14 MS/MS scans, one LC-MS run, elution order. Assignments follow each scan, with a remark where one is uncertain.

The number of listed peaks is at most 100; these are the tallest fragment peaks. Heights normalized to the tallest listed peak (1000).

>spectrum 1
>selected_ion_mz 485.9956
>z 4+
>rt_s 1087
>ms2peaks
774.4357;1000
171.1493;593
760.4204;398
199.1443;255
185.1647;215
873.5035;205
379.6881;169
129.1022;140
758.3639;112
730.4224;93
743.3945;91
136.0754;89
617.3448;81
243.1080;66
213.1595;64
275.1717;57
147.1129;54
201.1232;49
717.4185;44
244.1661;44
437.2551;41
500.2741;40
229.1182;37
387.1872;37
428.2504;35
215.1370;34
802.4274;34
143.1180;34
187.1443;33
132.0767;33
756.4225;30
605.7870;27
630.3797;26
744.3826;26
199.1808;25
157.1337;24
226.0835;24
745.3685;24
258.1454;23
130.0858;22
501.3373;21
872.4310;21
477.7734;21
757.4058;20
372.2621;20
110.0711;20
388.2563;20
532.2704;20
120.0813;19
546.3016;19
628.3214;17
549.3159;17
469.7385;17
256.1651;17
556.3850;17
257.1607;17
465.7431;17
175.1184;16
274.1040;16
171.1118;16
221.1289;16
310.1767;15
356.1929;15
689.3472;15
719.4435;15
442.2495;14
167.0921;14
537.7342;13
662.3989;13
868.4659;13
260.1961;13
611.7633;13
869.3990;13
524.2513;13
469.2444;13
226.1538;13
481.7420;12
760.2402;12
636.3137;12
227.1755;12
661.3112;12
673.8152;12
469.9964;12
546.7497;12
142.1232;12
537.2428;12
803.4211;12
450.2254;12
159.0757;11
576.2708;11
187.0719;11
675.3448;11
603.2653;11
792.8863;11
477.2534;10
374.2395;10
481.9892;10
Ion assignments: 147.1129 y1 | 244.1661 y2 | 372.2621 y3 | 556.3850 y5 | 719.4435 y6 | 792.8863 y13(2+) | 428.2504 b4 | 611.7633 b10(2+) | 129.1022 y1-H2O | 130.0858 y1-NH3 | 226.1538 y2-H2O | 469.9964 prec-CH4SO(4+) | 481.7420 prec-NH3(4+) | 110.0711 imm H | 136.0754 imm Y | 481.9892 prec-NH3(4+) M+1
Possible identities:
* KIN[Deamidated]AMYDHTM[Oxidation]YALKPK - 0.40
* KIN[Deamidated]AM[Oxidation]YDHTMYALKPK - 0.15
Positional isomers that this scan does not fully resolve.

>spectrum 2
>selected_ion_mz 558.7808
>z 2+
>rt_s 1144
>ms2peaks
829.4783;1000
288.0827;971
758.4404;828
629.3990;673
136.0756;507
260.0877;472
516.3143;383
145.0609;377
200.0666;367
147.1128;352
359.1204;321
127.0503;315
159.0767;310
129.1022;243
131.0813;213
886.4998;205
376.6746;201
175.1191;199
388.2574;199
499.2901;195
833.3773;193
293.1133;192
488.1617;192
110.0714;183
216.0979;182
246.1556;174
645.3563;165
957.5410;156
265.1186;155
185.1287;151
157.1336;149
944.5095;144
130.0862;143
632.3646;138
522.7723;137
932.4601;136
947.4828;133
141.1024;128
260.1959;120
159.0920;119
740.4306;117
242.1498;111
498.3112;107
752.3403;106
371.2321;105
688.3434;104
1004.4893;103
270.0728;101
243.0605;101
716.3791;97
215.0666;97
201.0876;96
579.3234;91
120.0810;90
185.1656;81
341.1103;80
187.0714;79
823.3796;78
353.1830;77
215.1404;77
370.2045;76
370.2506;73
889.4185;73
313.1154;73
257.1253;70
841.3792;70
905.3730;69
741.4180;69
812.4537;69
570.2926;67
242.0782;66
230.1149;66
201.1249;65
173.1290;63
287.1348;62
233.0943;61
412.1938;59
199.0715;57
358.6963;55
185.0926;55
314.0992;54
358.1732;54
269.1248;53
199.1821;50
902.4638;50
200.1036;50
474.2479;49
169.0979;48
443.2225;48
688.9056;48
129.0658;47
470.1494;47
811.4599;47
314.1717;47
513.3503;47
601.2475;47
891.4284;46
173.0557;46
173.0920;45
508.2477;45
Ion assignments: 147.1128 y1 | 260.1959 y2 | 388.2574 y3 | 516.3143 y4 | 629.3990 y5 | 758.4404 y6 | 829.4783 y7 | 944.5095 y8 | 173.0557 b1 | 288.0827 b2 | 359.1204 b3 | 488.1617 b4 | 601.2475 b5 | 129.1022 y1-H2O | 130.0862 y1-NH3 | 371.2321 y3-NH3 | 499.2901 y4-NH3 | 740.4306 y6-H2O | 741.4180 y6-NH3 | 811.4599 y7-H2O | 812.4537 y7-NH3 | 270.0728 b2-H2O | 341.1103 b3-H2O | 470.1494 b4-H2O | 145.0609 a1 | 260.0877 a2 | 159.0767 int. DA-CO | 173.0920 int. AE-CO | 187.0714 int. DA | 201.0876 int. AE | 242.1498 int. LQ | 257.1253 int. QQ | 314.1717 int. AEL
Possible identities:
* [Carbamidomethyl]-DDAELQQLK - 0.85
Mods: carbamidomethylation on the N-terminus; Molecular formula: C46H77N13O19; Theoretical neutral mass: 1115.5459 Da; Residues the ladder does not order: none

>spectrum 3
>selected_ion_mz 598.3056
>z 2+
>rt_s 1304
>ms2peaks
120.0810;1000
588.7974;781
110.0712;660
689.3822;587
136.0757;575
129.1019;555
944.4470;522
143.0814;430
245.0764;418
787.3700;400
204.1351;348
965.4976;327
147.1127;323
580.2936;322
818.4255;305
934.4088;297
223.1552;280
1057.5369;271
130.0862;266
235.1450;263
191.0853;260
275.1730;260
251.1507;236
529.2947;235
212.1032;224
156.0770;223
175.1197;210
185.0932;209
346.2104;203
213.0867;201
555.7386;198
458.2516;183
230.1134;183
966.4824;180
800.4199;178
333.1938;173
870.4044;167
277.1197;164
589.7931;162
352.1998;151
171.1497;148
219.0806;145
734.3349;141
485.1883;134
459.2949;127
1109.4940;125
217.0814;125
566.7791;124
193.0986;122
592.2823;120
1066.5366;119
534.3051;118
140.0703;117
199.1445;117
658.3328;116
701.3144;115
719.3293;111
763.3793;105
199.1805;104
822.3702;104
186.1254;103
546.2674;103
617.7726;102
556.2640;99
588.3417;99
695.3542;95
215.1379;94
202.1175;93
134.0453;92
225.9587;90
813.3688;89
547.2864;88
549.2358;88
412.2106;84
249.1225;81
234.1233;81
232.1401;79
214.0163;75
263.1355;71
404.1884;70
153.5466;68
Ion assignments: 147.1127 y1 | 204.1351 y2 | 275.1730 y3 | 346.2104 y4 | 459.2949 y5 | 588.3417 y6 | 689.3822 y7 | 818.4255 y8 | 965.4976 y9 | 1066.5366 y10 | 230.1134 b2 | 129.1019 y1-H2O | 130.0862 y1-NH3 | 186.1254 y2-H2O | 800.4199 y8-H2O | 212.1032 b2-H2O | 213.0867 b2-NH3 | 202.1175 a2 | 588.7974 prec-H2O(2+) | 120.0810 imm F
Possible identities:
* QTFETELAAGK selected as M+1 - 0.99
Mods: none; Molecular formula: C52H83N13O19; Theoretical neutral mass: 1193.5928 Da; Residues the ladder does not order: none

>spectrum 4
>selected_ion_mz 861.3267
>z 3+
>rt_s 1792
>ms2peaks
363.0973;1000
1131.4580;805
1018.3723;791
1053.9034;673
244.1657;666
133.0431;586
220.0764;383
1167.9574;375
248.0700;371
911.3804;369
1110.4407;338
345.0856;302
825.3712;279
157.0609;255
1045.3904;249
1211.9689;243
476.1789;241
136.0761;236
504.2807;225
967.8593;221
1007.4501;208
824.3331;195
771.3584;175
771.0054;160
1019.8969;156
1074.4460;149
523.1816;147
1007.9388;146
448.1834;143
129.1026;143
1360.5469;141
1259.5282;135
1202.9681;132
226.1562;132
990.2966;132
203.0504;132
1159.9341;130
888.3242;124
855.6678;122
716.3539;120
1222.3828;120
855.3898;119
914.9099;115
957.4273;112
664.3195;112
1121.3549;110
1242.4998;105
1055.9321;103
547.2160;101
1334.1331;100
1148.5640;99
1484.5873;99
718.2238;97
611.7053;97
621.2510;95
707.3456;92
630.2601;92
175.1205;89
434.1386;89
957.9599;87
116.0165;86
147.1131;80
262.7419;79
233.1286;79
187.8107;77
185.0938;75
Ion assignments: nothing assigned
Possible identities: no reliable match

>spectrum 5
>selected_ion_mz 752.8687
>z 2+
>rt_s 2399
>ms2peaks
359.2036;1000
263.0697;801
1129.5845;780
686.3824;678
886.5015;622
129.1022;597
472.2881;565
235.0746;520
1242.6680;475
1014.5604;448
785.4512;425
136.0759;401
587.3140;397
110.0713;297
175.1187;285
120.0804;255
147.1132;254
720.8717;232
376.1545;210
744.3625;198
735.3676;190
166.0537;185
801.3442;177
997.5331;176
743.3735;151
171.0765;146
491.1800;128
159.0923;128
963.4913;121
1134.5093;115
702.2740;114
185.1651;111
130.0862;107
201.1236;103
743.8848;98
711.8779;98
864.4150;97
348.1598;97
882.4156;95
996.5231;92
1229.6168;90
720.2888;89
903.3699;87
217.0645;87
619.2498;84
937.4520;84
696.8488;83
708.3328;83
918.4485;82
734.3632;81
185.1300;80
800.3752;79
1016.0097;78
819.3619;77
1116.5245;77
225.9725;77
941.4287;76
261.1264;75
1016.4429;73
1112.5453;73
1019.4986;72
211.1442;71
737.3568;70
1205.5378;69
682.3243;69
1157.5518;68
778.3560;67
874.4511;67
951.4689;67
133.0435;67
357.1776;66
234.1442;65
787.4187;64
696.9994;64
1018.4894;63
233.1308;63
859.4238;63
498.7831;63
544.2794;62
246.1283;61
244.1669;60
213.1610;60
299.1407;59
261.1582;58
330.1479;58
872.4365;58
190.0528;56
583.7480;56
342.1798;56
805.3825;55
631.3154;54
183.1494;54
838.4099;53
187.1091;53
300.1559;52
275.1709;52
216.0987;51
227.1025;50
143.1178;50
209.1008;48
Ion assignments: 175.1187 y1 | 359.2036 y3 | 472.2881 y4 | 587.3140 y5 | 686.3824 y6 | 785.4512 y7 | 886.5015 y8 | 1014.5604 y9 | 1129.5845 y10 | 1242.6680 y11 | 263.0697 b2 | 376.1545 b3 | 491.1800 b4 | 720.2888 b6 | 819.3619 b7 | 342.1798 y3-NH3 | 997.5331 y9-NH3 | 702.2740 b6-H2O | 801.3442 b7-H2O | 235.0746 a2 | 348.1598 a3 | 720.8717 prec-CH4SO(2+) | 744.3625 prec-NH3(2+) | 183.1494 int. IP-CO | 201.1236 int. TV | 211.1442 int. IP | 233.1308 int. M[Oxidation]I-CO | 261.1264 int. M[Oxidation]I | 357.1776 int. IDQ
Possible identities:
* N[Deamidated]M[Oxidation]IDQTVVDIPSR - 0.99
Mods: deamidation on N1 and oxidation on M2; Molecular formula: C62H105N17O24S; Theoretical neutral mass: 1503.7239 Da; Residues the ladder does not order: N1-M2, P11-S12

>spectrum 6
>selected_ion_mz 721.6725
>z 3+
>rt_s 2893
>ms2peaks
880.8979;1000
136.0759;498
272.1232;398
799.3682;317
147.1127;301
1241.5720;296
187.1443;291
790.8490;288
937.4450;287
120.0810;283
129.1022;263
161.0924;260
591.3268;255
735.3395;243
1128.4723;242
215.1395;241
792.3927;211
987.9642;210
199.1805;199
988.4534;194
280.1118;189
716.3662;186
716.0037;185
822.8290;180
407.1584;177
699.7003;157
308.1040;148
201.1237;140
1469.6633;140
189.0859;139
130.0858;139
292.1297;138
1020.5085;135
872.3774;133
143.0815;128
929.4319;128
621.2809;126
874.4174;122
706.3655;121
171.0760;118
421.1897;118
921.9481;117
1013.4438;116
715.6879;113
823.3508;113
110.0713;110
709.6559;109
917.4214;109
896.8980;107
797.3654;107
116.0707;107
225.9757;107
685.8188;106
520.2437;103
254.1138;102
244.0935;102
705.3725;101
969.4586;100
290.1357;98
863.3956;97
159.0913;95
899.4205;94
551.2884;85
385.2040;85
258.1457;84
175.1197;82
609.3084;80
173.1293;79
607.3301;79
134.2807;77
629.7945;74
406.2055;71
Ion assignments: 147.1127 y1 | 797.3654 y6 | 1013.4438 y8 | 1128.4723 y9 | 1241.5720 y10 | 621.2809 y10(2+) | 1469.6633 y12 | 735.3395 y12(2+) | 799.3682 y13(2+) | 880.8979 y14(2+) | 937.4450 y15(2+) | 987.9642 y16(2+) | 189.0859 b2 | 290.1357 b3 | 129.1022 y1-H2O | 130.0858 y1-NH3 | 258.1457 y2-H2O | 790.8490 y13-NH3(2+) | 872.3774 y14-NH3(2+) | 171.0760 b2-H2O | 272.1232 b3-H2O | 385.2040 b4-H2O | 161.0924 a2 | 716.0037 prec-NH3(3+) | 187.1443 int. TL-CO | 215.1395 int. TL | 244.0935 int. QD | 292.1297 int. YQ | 407.1584 int. YQD | 520.2437 int. LYQD | 136.0759 imm Y
Possible identities:
* STTLYQDILDDTKDDYEK - 0.99
Mods: none; Molecular formula: C93H143N21O38; Theoretical neutral mass: 2161.9903 Da; Residues the ladder does not order: S1-T2, D7-I8, D11-T12, K13-E17

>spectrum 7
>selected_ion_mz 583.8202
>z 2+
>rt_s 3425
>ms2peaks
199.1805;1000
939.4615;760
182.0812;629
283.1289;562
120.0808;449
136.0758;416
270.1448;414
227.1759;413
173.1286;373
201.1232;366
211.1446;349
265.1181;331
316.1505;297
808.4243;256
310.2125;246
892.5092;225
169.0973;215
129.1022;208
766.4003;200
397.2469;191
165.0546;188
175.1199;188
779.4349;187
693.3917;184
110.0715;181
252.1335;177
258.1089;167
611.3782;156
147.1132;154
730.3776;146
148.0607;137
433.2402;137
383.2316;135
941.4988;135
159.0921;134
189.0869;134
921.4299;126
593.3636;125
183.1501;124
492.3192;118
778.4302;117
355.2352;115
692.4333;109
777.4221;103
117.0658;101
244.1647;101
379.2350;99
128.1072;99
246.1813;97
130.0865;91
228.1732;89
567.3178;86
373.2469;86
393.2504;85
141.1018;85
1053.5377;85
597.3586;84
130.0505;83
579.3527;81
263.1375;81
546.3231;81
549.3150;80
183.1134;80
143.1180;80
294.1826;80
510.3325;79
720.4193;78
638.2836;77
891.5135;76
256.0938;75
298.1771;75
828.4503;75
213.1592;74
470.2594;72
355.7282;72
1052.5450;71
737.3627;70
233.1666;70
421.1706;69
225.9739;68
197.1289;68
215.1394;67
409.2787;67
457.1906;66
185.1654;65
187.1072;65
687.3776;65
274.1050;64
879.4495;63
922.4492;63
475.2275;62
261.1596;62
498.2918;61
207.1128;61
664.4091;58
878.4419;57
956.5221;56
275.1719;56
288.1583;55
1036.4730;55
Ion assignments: 147.1132 y1 | 275.1719 y2 | 433.2402 y4 | 546.3231 y5 | 693.3917 y6 | 808.4243 y7 | 939.4615 y8 | 1052.5450 y9 | 227.1759 b2 | 129.1022 y1-H2O | 130.0865 y1-NH3 | 199.1805 a2 | 120.0808 imm F
Possible identities:
* LIMDFLSAQK selected as M+1 - 0.99
Mods: none; Molecular formula: C53H88N12O15S; Theoretical neutral mass: 1164.6213 Da; Residues the ladder does not order: S7-A8

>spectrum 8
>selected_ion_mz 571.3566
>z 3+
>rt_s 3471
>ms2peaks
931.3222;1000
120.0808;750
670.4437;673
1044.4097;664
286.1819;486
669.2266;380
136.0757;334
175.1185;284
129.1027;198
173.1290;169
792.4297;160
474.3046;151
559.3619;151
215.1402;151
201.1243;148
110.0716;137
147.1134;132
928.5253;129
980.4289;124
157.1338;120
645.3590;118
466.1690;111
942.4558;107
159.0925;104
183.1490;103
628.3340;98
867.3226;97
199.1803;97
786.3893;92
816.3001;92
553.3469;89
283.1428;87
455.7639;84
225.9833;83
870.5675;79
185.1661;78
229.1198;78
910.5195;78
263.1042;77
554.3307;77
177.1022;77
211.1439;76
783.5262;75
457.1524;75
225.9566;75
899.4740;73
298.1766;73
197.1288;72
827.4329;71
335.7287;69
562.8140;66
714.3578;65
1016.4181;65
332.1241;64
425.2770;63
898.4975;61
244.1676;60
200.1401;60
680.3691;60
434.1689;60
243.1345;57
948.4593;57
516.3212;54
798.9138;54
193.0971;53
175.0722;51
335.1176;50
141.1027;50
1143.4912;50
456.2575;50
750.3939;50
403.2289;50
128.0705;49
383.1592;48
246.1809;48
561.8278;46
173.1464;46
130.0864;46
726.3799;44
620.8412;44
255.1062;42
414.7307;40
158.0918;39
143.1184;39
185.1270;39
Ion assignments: 147.1134 y1 | 246.1809 y2 | 670.4437 y6 | 335.7287 y6(2+) | 783.5262 y7 | 870.5675 y8 | 559.3619 b5 | 928.5253 b9 | 129.1027 y1-H2O | 130.0864 y1-NH3 | 910.5195 b9-H2O | 455.7639 b9-H2O(2+) | 456.2575 b9-NH3(2+) | 283.1428 int. PGQ | 298.1766 int. SIP | 425.2770 int. IPLT | 120.0808 imm F
Possible identities:
* KIVFAPGQSIPLTIVK selected as M+1 - 0.90
Mods: none; Molecular formula: C82H139N19O20; Theoretical neutral mass: 1710.0444 Da; Residues the ladder does not order: K1-A5, P6-Q8, P11-I14

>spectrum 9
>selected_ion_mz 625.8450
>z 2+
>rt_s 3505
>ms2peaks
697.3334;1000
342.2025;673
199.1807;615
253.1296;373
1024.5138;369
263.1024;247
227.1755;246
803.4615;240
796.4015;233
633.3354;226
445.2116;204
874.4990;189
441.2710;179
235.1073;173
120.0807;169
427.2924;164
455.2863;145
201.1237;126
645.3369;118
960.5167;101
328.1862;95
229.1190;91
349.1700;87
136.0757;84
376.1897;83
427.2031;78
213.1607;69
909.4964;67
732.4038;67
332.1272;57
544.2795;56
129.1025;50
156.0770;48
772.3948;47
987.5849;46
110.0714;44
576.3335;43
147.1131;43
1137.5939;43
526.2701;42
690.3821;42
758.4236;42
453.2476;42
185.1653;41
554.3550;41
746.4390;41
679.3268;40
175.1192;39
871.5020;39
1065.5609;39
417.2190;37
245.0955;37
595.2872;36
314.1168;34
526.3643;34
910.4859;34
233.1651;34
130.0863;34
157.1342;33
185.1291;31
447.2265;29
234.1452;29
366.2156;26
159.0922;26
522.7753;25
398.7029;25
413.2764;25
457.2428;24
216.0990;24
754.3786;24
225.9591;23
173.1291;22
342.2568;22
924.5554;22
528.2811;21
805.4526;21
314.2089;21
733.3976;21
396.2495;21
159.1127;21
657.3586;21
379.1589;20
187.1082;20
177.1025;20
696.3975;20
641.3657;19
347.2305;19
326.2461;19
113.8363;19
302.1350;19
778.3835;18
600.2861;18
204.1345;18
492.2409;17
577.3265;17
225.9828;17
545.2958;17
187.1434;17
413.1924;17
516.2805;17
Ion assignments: 156.0770 y1 | 253.1296 y2 | 366.2156 y3 | 453.2476 y4 | 600.2861 y5 | 697.3334 y6 | 349.1700 y6(2+) | 796.4015 y7 | 398.7029 y7(2+) | 1024.5138 y9 | 1137.5939 y10 | 227.1755 b2 | 342.2025 b3 | 455.2863 b4 | 554.3550 b5 | 633.3354 y6-CH4SO | 679.3268 y6-H2O | 732.4038 y7-CH4SO | 960.5167 y9-CH4SO | 199.1807 a2 | 314.2089 a3 | 427.2924 a4 | 173.1291 int. SL-CO | 185.1653 int. IV-CO | 201.1237 int. SL | 213.1607 int. IV | 229.1190 int. LD | 245.0955 int. PM[Oxidation] | 314.1168 int. PM[Oxidation]S-H2O | 328.1862 int. DIV | 332.1272 int. PM[Oxidation]S | 441.2710 int. LDIV | 445.2116 int. PM[Oxidation]SL | 110.0714 imm H
Possible identities:
* LLDIVPM[Oxidation]SLPH - 0.98
Mods: oxidation on M7; Molecular formula: C57H95N13O16S; Theoretical neutral mass: 1249.6740 Da; Residues the ladder does not order: none

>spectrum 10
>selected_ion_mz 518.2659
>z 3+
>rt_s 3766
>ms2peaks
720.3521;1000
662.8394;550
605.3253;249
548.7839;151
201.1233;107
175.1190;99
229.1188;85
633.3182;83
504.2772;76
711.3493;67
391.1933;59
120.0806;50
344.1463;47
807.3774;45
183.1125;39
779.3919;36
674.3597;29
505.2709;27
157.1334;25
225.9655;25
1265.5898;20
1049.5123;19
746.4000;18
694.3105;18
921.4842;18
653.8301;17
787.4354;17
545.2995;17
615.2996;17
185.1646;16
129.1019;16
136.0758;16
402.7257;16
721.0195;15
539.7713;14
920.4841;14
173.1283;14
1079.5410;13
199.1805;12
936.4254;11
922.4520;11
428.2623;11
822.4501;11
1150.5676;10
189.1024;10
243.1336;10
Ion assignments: nothing assigned
Possible identities: unknown

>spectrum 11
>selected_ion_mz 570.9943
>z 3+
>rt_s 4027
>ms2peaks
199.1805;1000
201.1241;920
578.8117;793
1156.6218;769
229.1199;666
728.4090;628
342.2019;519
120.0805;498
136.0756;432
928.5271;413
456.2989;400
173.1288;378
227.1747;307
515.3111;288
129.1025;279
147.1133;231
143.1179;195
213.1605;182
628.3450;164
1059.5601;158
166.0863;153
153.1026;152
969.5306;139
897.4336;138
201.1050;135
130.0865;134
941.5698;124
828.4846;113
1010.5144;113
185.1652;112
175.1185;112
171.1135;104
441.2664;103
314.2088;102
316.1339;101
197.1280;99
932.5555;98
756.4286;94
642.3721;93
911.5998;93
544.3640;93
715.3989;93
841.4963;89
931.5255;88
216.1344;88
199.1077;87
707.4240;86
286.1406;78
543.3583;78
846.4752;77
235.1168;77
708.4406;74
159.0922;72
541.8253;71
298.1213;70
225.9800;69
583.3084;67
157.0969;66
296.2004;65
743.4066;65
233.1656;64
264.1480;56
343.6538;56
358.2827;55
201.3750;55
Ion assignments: 147.1133 y1 | 728.4090 y6 | 841.4963 y7 | 928.5271 y8 | 1059.5601 y9 | 1156.6218 y10 | 578.8117 y10(2+) | 628.3450 y11(2+) | 227.1747 b2 | 342.2019 b3 | 129.1025 y1-H2O | 130.0865 y1-NH3 | 199.1805 a2 | 314.2088 a3 | 173.1288 int. SL-CO | 185.1652 int. IV-CO | 197.1280 int. VP | 201.1241 int. SL | 213.1605 int. IV | 229.1199 int. LD | 235.1168 int. PH | 298.1213 int. PMS-H2O | 316.1339 int. PMS | 136.0756 imm Y
Possible identities:
* LLDIVPMSLPHYAIK selected as M+1 - 0.99
Mods: none; Molecular formula: C81H132N18O20S; Theoretical neutral mass: 1708.9586 Da; Residues the ladder does not order: P10-I14

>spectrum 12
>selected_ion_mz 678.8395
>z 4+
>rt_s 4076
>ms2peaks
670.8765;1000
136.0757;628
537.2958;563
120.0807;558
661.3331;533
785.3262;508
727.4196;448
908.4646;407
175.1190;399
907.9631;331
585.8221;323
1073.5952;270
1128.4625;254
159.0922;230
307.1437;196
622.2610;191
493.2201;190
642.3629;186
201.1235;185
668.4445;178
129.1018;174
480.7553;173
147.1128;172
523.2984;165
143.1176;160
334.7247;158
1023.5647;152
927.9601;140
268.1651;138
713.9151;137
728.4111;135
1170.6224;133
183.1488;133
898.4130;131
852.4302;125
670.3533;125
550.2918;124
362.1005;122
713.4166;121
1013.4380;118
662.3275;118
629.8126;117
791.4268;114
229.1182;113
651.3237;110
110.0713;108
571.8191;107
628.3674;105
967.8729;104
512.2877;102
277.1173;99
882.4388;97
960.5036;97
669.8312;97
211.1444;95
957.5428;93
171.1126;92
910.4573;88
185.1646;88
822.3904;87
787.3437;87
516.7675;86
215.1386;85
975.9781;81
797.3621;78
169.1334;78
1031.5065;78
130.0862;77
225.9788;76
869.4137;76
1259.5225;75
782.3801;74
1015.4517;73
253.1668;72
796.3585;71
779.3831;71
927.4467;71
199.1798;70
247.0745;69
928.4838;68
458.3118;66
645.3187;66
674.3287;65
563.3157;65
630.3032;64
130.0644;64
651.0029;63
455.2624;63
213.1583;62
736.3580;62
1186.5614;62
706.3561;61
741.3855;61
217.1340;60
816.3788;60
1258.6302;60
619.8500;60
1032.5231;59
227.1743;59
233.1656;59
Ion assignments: 147.1128 y1 | 307.1437 y2 | 493.2201 y3 | 622.2610 y4 | 785.3262 y5 | 898.4130 y6 | 1013.4380 y7 | 1128.4625 y8 | 1259.5225 y9 | 960.5036 b9 | 480.7553 b9(2+) | 1073.5952 b10 | 537.2958 b10(2+) | 1170.6224 b11 | 585.8221 b11(2+) | 642.3629 b12(2+) | 670.8765 b13(2+) | 727.4196 b14(2+) | 907.9631 b17(2+) | 129.1018 y1-H2O | 130.0862 y1-NH3 | 253.1668 b2-NH3 | 175.1190 b3-H2O(2+) | 674.3287 prec-H2O(4+) | 143.1176 int. LG-CO | 171.1126 int. LG | 183.1488 int. LP-CO | 201.1235 int. DL-CO | 211.1444 int. LP | 229.1182 int. DL | 247.0745 int. MD | 268.1651 int. PLG | 362.1005 int. MDD | 512.2877 int. PLGLM | 110.0713 imm H | 136.0757 imm Y | 159.0922 imm W | 908.4646 b17(2+) M+1
Possible identities:
* IRPGGVHQDLPLGLMDDIYEWC[Carbamidomethyl]K - 0.99
Mods: carbamidomethylation on C22; Molecular formula: C121H186N32O35S2; Theoretical neutral mass: 2711.3200 Da; Residues the ladder does not order: I1-D9

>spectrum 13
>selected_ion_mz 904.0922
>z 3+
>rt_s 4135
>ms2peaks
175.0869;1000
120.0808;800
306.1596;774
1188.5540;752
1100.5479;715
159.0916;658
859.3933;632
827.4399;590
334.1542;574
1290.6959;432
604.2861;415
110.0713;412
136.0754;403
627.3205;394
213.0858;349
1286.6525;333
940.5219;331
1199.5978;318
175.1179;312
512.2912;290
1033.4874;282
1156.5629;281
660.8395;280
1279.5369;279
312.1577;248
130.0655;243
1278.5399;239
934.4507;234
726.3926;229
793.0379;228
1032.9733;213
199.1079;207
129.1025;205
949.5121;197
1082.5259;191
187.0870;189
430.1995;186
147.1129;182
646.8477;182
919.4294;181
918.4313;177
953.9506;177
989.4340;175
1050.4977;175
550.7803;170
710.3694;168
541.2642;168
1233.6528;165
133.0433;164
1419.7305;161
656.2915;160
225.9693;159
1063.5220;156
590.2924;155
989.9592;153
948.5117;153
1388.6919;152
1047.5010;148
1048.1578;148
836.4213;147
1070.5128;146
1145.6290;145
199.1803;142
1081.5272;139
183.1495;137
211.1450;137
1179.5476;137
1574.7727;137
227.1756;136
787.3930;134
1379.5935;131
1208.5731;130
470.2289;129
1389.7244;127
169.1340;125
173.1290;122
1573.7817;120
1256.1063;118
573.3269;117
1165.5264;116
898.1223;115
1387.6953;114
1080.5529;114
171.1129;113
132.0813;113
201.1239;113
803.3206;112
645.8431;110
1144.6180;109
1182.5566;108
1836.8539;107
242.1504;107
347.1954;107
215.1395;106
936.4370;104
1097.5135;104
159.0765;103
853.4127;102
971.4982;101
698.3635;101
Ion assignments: 175.1179 y1 | 512.2912 y4 | 627.3205 y5 | 726.3926 y6 | 827.4399 y7 | 940.5219 y8 | 1100.5479 y9 | 550.7803 y9(2+) | 1199.5978 y10 | 1286.6525 y11 | 1387.6953 y12 | 1573.7817 y13 | 787.3930 y13(2+) | 918.4313 y15(2+) | 953.9506 y16(2+) | 1032.9733 y18(2+) | 1082.5259 y19(2+) | 1188.5540 y21(2+) | 334.1542 b2 | 989.4340 b9 | 1179.5476 y21-H2O(2+) | 306.1596 a2 | 312.1577 int. PDV | 541.2642 int. PDVSAA | 110.0713 imm H | 120.0808 imm F | 133.0433 imm C(cam) | 159.0916 imm W | 1388.6919 y12 M+1 | 1574.7727 y13 M+1
Possible identities:
* FWPDVSAADM[Oxidation]WTSVC[Carbamidomethyl]LTVDTVHR selected as M+1 - 0.99
Mods: oxidation on M10 and carbamidomethylation on C15; Molecular formula: C120H177N31O37S2; Theoretical neutral mass: 2708.2363 Da; Residues the ladder does not order: F1-W2, P3-D4, S6-A7, T20-H22

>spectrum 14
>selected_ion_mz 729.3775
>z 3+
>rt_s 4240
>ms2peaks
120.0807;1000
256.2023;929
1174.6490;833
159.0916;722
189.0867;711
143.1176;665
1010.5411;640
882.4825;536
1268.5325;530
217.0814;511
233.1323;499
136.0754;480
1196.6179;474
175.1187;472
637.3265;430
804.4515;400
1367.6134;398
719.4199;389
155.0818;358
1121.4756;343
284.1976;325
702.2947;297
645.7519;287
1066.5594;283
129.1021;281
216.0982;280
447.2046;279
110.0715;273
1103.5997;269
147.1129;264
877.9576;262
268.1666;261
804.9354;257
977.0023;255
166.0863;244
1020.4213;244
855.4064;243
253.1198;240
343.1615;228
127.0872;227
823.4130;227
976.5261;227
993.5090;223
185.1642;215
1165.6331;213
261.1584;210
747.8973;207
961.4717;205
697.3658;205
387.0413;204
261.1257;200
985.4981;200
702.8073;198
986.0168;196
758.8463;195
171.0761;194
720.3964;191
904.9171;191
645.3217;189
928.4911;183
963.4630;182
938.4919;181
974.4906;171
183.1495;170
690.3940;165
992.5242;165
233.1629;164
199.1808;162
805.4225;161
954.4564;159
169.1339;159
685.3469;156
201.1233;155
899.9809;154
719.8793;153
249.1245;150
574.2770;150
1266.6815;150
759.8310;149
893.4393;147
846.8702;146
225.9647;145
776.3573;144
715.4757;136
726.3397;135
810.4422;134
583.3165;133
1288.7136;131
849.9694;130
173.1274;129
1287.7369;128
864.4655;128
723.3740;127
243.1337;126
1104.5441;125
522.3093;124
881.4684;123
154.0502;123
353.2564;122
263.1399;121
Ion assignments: 147.1129 y1 | 261.1584 y2 | 697.3658 y5 | 810.4422 y6 | 938.4919 y7 | 1066.5594 y8 | 1165.6331 y9 | 583.3165 y9(2+) | 1266.6815 y10 | 690.3940 y11(2+) | 747.8973 y12(2+) | 804.4515 y13(2+) | 928.4911 y15(2+) | 217.0814 b2 | 129.1021 y1-H2O | 976.5261 y16-H2O(2+) | 977.0023 y16-NH3(2+) | 189.0867 a2 | 723.3740 prec-H2O(3+) | 110.0715 imm H | 120.0807 imm F
Possible identities:
* SENTFLDLTVQQIEH[Carbamidomethyl]LNK - 0.65
* SENTFLDLTVQQIE[Carbamidomethyl]HLNK - 0.10
Positional isomers that this scan does not fully resolve.

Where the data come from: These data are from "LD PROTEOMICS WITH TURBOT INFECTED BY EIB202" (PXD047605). Biological source: Scophthalmus maximus. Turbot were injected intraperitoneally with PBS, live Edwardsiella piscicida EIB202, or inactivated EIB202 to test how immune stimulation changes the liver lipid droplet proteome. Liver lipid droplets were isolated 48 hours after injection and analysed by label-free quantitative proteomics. The sample was digested using trypsin. Data were collected with HCD fragmentation on Q Exactive HF.